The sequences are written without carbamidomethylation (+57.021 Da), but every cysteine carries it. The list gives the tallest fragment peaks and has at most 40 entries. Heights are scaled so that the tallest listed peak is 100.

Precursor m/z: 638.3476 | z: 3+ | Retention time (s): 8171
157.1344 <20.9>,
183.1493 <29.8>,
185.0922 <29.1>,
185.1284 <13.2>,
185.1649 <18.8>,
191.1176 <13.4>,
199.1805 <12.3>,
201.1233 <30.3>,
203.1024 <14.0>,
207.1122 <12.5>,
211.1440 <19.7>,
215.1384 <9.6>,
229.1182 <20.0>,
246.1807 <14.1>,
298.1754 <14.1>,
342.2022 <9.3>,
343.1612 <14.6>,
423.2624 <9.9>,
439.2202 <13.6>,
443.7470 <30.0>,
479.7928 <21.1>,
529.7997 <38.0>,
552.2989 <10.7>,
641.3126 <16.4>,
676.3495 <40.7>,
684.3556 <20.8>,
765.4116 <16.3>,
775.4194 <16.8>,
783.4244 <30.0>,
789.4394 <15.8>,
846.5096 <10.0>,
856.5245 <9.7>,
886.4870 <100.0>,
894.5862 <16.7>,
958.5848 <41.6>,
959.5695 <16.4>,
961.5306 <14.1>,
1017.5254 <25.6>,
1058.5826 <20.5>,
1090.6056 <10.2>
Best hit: EVIVENVLMPISVEDVK
Estimated confidence: very high
PTMs: none; Chemical formula: C85H145N19O28S; Calculated monoisotopic mass: 1912.0227 Da; Precursor mass error: -0.9 ppm; Backbone bonds with an ion: 9 of 16; Source protein: PLD phosphodiesterase domain-containing protein (aq_1852, O67704); Residues: 351-367; Protein's organism: Aquifex aeolicus; Residues whose order the peaks leave open: E1-V2, V4-N6, S12-D15, V16-K17
Matched peaks: y8 at 886.4870, y6 at 676.3495, a2 at 201.1233, b7 at 783.4244, y8^2+ at 443.7470, internal-PI-CO at 183.1493, y9 at 1017.5254, b6 at 684.3556, b2 at 229.1182, internal-PI at 211.1440, internal-PISVED at 641.3126, b7-H2O at 765.4116, y7 at 789.4394, internal-VEN at 343.1612, y2 at 246.1807, internal-PIS at 298.1754, b5-H2O at 552.2989, b4-H2O at 423.2624, b3 at 342.2022

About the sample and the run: Organism(s): Aquifex aeolicus. Sample details: strain: VF5; material: cells; medium: SME mineral medium with thiosulfate under H2/CO2; time: late exponential phase; extract: total protein extract (5% SDS), S-Trap digestion. Proteolytic enzyme: trypsin. Instrument used: Q Exactive. Fragmentation used: HCD.